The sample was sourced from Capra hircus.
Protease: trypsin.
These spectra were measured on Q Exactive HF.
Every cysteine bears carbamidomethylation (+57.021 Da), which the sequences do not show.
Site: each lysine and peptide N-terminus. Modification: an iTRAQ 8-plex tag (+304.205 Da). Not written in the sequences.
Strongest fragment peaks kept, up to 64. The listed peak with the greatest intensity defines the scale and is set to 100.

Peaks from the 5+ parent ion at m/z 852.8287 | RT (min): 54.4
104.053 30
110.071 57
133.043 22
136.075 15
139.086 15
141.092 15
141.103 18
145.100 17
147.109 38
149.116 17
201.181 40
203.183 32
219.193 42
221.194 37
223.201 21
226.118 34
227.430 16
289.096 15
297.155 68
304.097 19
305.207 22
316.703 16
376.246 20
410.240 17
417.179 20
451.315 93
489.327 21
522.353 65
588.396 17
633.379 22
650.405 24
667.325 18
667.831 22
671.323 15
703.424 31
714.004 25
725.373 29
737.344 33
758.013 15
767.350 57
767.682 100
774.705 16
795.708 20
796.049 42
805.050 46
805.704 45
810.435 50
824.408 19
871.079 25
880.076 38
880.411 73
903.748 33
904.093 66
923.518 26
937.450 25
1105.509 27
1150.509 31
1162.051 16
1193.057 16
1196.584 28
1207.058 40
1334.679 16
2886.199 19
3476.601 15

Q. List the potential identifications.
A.
#1 AIVDCGFEHPSEVQHECIPQAILGMDVLCQAK [0.99]

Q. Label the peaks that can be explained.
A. {"imm M": 104.05, "imm H": 110.07, "imm C(cam)": 133.04, "int. PQ": 226.12, "int. CQ": 289.10, "int. PQA": 297.16, "b1": 376.25, "int. IPQA": 410.24, "int. LGMD": 417.18, "y1": 451.32, "b2": 489.33, "y2": 522.35, "b3": 588.40, "y3-NH3": 633.38, "y3": 650.41, "b9++": 667.33, "b9++ iso1": 667.83, "b4": 703.42, "b16+++": 714.00, "b17+++": 767.35, "b17+++ iso1": 767.68, "b18+++": 805.05, "y4": 810.44, "b20+++": 880.08, "b20+++ iso1": 880.41, "b21+++": 903.75, "y5": 923.52, "b14++": 937.45, "b17++": 1150.51, "b8": 1196.58, "b18++": 1207.06}

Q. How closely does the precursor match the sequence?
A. The calculated m/z comes out at 852.8292, for an error of -0.6 ppm.